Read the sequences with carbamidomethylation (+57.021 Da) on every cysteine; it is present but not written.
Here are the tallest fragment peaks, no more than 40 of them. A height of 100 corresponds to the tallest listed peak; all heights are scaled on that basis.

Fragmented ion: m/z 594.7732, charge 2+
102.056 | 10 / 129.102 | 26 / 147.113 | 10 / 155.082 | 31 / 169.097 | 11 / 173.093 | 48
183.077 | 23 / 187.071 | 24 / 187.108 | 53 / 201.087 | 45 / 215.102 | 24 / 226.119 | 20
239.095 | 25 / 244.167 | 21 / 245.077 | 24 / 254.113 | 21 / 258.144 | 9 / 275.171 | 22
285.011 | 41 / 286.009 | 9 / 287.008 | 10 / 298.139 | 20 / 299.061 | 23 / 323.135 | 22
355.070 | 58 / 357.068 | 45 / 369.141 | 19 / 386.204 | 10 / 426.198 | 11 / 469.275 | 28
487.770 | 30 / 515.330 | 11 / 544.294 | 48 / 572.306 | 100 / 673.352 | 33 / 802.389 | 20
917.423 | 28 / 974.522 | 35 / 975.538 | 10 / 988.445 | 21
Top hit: EAADETPAEQK [very strong, 99%]
Modifications: none | Theoretical neutral mass: 1187.5306 Da | Precursor mass error: +1.0 ppm | Intensity explained: 44% | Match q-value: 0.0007 | From protein: Nucleosome assembly protein 1;2 (NAP1;2, Q53WK4) | Residues: 116-126 | Neutral mass: 1187.532 Da | Stretches of unproven order: E1-A2, P7-E9
Peaks accounted for: a1 102.056; y1-18 129.102; y1 147.113; a2 173.093; b2-18 183.077; b2 201.087; b3-18 254.113; y2-17 258.144; y2 275.171; int(PAE) 298.139; b4-18 369.141; y3-18 386.204; int(PAEQ) 426.198; y5 572.306; y6 673.352; y7 802.389; y8 917.423; y9 988.445

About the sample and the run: Origin (species): Oryza sativa. Seedlings treated with ethylene, proteins extracted in NP-40 IP buffer, GFP-Trap bead immunoprecipitation, elution in SDS loading buffer; LC-MS/MS on a Q Exactive. The sample: material: etiolated seedlings; treatment: ethylene; dose: 10 μL/L; time: 8 h ethylene, 2-day-old seedlings; extract: GFP-Trap immunoprecipitation. The peptides result from digestion with trypsin. These spectra were measured on Q Exactive.